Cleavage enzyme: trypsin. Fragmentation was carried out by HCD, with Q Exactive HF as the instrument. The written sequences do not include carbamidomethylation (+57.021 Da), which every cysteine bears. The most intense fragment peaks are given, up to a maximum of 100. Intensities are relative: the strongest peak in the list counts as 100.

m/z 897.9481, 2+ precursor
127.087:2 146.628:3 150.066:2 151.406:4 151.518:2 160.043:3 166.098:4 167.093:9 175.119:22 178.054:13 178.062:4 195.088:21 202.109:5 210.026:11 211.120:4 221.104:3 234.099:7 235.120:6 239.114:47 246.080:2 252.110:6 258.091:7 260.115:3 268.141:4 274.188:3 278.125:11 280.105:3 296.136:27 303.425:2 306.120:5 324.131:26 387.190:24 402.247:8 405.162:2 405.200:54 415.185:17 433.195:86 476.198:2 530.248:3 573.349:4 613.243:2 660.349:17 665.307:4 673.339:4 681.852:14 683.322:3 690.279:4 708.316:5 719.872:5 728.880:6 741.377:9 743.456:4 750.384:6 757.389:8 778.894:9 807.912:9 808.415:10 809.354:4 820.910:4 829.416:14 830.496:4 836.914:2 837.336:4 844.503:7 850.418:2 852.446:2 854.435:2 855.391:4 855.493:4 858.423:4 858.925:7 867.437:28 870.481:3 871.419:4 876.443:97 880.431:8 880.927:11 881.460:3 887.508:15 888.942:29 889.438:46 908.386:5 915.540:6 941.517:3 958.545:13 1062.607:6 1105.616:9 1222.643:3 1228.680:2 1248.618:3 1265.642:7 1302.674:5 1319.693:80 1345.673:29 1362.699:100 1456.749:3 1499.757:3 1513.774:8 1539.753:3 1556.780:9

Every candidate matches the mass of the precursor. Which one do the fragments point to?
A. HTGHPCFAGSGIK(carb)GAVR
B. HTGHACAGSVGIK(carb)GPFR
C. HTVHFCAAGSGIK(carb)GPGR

Answer A: HTGHPCFAGSGIK(carb)GAVR.

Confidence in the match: probable
Peak labels:
167.093  internal-GH-CO
175.119  y1
195.088  internal-GH
211.120  a2
221.104  b2-H2O
235.120  internal-HP
239.114  b2
258.091  internal-PC
268.141  a3
274.188  y2
278.125  b3-H2O
296.136  b3
402.247  y4
405.162  internal-PCF
405.200  a4
415.185  b4-H2O
433.195  b4
476.198  internal-PCFA
530.248  b5
573.349  y5
673.339  y13-NH3²⁺
681.852  y13²⁺
690.279  b6
741.377  y14-H2O²⁺
743.456  y7
750.384  y14²⁺
778.894  y15²⁺
820.910  y16-NH3²⁺
829.416  y16²⁺
870.481  y9-NH3
887.508  y9
888.942  prec-H2O²⁺
889.438  prec-NH3²⁺
908.386  b8
941.517  y10-NH3
958.545  y10
1105.616  y11
1248.618  y12-NH3
1265.642  y12
1345.673  y13-NH3
1362.699  y13
1499.757  y14
1539.753  y15-NH3
1556.780  y15